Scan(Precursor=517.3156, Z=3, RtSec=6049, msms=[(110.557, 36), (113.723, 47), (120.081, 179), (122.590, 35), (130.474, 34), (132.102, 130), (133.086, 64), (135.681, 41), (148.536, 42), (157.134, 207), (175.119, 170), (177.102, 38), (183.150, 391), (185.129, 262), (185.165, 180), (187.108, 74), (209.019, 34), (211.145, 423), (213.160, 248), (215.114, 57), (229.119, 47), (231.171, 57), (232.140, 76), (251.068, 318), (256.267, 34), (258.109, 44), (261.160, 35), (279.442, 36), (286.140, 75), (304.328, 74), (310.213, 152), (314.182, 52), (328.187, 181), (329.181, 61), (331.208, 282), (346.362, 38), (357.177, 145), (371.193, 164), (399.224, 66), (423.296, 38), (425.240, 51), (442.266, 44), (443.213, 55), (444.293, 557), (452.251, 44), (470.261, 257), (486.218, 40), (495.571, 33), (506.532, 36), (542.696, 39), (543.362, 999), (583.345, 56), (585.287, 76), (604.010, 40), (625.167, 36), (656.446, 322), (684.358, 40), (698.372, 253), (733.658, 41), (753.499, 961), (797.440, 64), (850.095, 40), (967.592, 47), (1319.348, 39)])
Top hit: LAADVLDVPLVIVGR, 0.99
Mods: none
Formula: C71H124N18O20
Theoretical neutral mass: 1548.9239 Da
Matched intensity: 79%
Cleavages seen: 12 of 14
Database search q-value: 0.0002
Neutral mass: 1548.925 Da
Order not fixed by the main ion series: L1-A2, A3-D4
Peak identities: 175.119 [y1 +R]; 232.140 [y2 +G]; 331.208 [y3 +V]; 444.293 [y4 +I]; 543.362 [y5 +V]; 656.446 [y6 +L]; 753.499 [y7 +P]; 967.592 [y9 +DV]; 185.129 [b2 +LA]; 371.193 [b4 +AD]; 470.261 [b5 +V]; 583.345 [b6 +L]; 698.372 [b7 +D]; 797.440 [b8 +V]; 215.114 [y2-NH3]; 314.182 [y3-NH3]; 452.251 [b5-H2O]; 157.134 [a2]; 442.266 [a5]; 183.150 [int. PL-CO]; 185.165 [int. VL-CO]; 211.145 [int. PL]; 213.160 [int. VL]; 229.119 [int. LD]; 258.109 [int. AAD]; 286.140 [int. ADV]; 310.213 [int. VPL]; 328.187 [int. DVL]; 357.177 [int. AADV]; 399.224 [int. ADVL]; 423.296 [int. PLVI]; 425.240 [int. LDVP]; 443.213 [int. DVLD]

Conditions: Digestion of the proteins employed trypsin. The instrument was Q Exactive.